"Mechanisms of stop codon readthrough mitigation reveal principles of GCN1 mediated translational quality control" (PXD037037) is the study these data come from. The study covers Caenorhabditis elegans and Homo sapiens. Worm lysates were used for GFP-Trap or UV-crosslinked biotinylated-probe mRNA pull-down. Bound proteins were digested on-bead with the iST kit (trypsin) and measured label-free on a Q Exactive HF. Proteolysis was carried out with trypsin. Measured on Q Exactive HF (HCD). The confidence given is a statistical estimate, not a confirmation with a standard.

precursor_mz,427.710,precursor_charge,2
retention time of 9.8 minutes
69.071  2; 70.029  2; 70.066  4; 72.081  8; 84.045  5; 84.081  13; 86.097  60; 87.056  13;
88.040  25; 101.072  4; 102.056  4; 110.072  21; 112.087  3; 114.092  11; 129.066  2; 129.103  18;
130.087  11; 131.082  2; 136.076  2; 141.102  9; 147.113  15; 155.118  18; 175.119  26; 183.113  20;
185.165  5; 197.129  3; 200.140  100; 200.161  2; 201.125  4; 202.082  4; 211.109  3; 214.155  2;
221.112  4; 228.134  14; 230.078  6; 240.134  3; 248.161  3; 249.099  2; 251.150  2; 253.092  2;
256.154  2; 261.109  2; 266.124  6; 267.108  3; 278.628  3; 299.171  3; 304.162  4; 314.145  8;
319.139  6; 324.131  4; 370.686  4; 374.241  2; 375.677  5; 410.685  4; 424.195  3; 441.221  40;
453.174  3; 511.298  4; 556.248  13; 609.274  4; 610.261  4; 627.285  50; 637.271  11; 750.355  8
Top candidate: NIADHER
Chance of being right: 99%
Modified residues: none | Formula: C34H55N13O13 | Matched intensity: 65% | Backbone bonds with an ion: 6 of 6 | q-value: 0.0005 | Protein: Gelsolin-like protein 1 (gsnl-1, Q21253) | Protein positions: 194-200 | Protein's organism: Caenorhabditis elegans | Order taken from the database: none
Peak annotations:
175.119: y1
304.162: y2
441.221: y3
556.248: y4
278.628: y4++
627.285: y5
314.145: y5++
370.686: y6++
228.134: b2
299.171: b3
424.195: y3-NH3
609.274: y5-H2O
610.261: y5-NH3
211.109: b2-NH3
87.056: a1
200.140: a2
249.099: HE-H2O internal
253.092: DH internal
267.108: HE internal
324.131: ADH internal
453.174: ADHE internal
84.045: imm E-H2O
86.097: imm L/I
88.040: imm D
102.056: imm E
110.072: imm H
112.087: imm R-NH3